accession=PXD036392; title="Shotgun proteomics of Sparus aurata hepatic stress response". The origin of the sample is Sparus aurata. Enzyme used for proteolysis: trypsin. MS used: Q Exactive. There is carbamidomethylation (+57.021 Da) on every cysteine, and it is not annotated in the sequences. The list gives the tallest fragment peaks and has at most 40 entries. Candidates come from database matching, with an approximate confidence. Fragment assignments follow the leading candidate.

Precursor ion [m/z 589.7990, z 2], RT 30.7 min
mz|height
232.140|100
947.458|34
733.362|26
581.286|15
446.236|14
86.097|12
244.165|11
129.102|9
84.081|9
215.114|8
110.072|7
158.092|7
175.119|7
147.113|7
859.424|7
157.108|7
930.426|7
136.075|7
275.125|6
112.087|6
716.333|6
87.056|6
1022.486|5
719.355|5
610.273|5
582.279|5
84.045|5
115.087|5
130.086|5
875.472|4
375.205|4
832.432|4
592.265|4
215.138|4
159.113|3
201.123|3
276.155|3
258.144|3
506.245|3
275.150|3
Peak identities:
- 175.119: y1 +R
- 232.140: y2 +G
- 446.236: y4 +VD
- 859.424: y8
- 1022.486: y9 +Y
- 733.362: b6
- 832.432: b7 +V
- 947.458: b8 +D
- 157.108: y1-H2O
- 158.092: y1-NH3
- 215.114: y2-NH3
- 716.333: b6-NH3
- 930.426: b8-NH3
- 581.286: prec-NH3²⁺
- 84.045: Q-NH3 immonium
- 86.097: L/I immonium
- 112.087: R-NH3 immonium
- 136.075: Y immonium
Candidate sequences:
1) RYGIQDVDGR (99%)
Monoisotopic mass: 1177.5840 Da
Matched intensity: 70%
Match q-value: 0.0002
Taxon: Sparus aurata